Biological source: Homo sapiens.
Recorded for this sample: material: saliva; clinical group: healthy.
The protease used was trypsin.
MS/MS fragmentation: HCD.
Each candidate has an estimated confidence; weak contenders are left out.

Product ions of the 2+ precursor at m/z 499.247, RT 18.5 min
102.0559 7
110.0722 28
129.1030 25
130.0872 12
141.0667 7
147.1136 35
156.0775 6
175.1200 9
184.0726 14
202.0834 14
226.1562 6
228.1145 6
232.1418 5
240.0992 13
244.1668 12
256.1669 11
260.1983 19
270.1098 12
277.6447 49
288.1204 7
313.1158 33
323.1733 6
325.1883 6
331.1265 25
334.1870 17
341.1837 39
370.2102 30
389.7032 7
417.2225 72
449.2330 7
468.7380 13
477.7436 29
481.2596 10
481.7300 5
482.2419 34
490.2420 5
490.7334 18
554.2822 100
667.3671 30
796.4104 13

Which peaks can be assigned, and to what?
* 175.1200 = y(1) +R
* 232.1418 = y(2) +G
* 417.2225 = y(4) +GQ
* 554.2822 = y(5) +H
* 277.6447 = y(5)(2+)
* 667.3671 = y(6) +I
* 334.1870 = y(6)(2+)
* 796.4104 = y(7) +E
* 449.2330 = y(8)(2+) +T
* 202.0834 = b(2) +(carb)-GT
* 331.1265 = b(3) +E
* 389.7032 = y(7)-18(2+)
* 184.0726 = b(2)-18
* 313.1158 = b(3)-18
* 490.2420 = parent-18(2+)
* 490.7334 = parent-17(2+)
* 102.0559 = Imm-E
* 110.0722 = Imm-H

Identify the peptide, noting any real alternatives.
  (carb)-GTEIHGQGR, very strong

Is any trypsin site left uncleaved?
No site was missed.

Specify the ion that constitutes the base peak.
m/z: 554.2822 | Ion: y(5) | Description: the last 5 residues (HGQGR), charge 1+

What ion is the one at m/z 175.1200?
m/z 175.1200, ion y(1), the last residue (R), charge 1+.

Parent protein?
Cornulin (CRNN, Q9UBG3), residues 327 to 335.